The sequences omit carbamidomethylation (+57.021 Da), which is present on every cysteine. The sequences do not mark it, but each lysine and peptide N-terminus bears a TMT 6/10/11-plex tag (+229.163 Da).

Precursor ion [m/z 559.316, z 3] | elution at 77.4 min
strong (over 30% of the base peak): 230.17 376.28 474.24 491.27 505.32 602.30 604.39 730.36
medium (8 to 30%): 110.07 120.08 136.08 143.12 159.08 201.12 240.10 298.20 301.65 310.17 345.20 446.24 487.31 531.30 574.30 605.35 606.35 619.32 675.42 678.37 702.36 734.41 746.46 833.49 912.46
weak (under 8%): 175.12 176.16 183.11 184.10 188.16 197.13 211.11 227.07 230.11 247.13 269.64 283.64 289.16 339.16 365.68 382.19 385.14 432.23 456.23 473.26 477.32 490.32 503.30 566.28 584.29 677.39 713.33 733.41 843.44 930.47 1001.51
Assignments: y1 +K = 376.28, y2 +E = 505.32, y3 +V = 604.39, y4 +A = 675.42, y5 +A = 746.46, y6 +S = 833.49, b1 +D = 345.20, b2 +E = 474.24, b3 +Q = 602.30, b4 +Q = 730.36, b5 +I = 843.44, b6 +S = 930.47, b7 +A = 1001.51, y2-H2O = 487.31, b2-H2O = 456.23, b3-H2O = 584.29, b4-NH3 = 713.33, b6-H2O = 912.46, a2 = 446.24, a3 = 574.30, a4 = 702.36, int SA = 159.08, int IS-H2O = 183.11, int IS = 201.12, int SAA = 230.11, whole tag = 230.17
Proposed peptide: DEQQISAAVEK
Estimated probability: 99%
Mods: only the fixed ones | Monoisotopic mass: 1674.9194 Da | Bonds covered: 10 of 10 | Organism: Homo sapiens | Residues the ladder does not order: none

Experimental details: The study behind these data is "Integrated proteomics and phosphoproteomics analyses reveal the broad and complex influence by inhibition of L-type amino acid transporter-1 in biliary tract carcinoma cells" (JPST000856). This one is from Homo sapiens. Conditions of this sample: strain: KKU-213; material: biliary tract cancer cells; extract: whole proteome. Digestion of the proteins employed trypsin. Acquisition instrument: Q Exactive.